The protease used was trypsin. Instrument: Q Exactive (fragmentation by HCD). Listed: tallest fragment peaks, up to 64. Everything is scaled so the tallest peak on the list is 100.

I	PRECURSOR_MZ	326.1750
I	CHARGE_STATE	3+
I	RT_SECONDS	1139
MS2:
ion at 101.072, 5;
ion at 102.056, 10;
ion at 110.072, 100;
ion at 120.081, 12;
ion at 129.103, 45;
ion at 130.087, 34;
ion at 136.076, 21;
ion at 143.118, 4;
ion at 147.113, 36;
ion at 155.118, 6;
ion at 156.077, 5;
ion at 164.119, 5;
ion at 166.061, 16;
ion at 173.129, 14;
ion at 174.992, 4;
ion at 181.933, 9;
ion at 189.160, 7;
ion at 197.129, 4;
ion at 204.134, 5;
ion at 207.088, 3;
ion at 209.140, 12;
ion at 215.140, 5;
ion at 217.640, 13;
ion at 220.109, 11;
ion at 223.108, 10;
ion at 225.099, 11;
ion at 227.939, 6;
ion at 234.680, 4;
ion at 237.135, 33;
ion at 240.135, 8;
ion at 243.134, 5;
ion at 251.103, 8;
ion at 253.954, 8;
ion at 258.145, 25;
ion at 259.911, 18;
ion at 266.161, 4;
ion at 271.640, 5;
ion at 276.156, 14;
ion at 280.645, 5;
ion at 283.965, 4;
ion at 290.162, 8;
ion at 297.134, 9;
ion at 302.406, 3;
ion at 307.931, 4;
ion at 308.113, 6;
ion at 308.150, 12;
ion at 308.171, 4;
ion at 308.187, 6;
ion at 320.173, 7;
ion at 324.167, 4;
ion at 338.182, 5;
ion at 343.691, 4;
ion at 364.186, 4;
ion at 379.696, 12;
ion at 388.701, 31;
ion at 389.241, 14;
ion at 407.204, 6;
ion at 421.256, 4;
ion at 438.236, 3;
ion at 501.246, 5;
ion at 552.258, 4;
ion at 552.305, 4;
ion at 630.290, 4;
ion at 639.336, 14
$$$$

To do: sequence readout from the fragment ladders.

From precursor m/z 326.1750 and charge 3+, the neutral mass comes to 975.503 Da.

y ions in order from the C-terminus, measured from water plus a proton (19.018):
y1 147.113: +128.095 = K
y2 276.156: +129.043 = E
y3 389.241: +113.085 = L/I
y4 552.305: +163.064 = Y
y5 639.336: +87.031 = S
From the final y ion to the full peptide (MH+): 337.17 = an unread stretch

From these steps alone: <gap 337.17>SYLEK. L stands for leucine or isoleucine, which have the same mass.

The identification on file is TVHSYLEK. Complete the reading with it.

TVH weighs 337.175, for the gap of 337.17.
Its calculated mass is 975.503 Da, and the precursor gives 975.503.

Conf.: very strong
Fragment annotation:
147.113  y1
276.156  y2
389.241  y3
552.305  y4
639.336  y5
320.173  y5^2
388.701  y6^2
438.236  y7^2
338.182  b3
129.103  y1-H2O
130.087  y1-NH3
258.145  y2-H2O
379.696  y6-H2O^2
407.204  b4-H2O
173.129  a2
207.088  HS-H2O internal
209.140  VH-CO internal
215.140  LE-CO internal
223.108  SY-CO internal
225.099  HS internal
237.135  VH internal
243.134  LE internal
251.103  SY internal
324.167  VHS internal
364.186  SYL internal
501.246  HSYL internal
102.056  immonium E
110.072  immonium H
136.076  immonium Y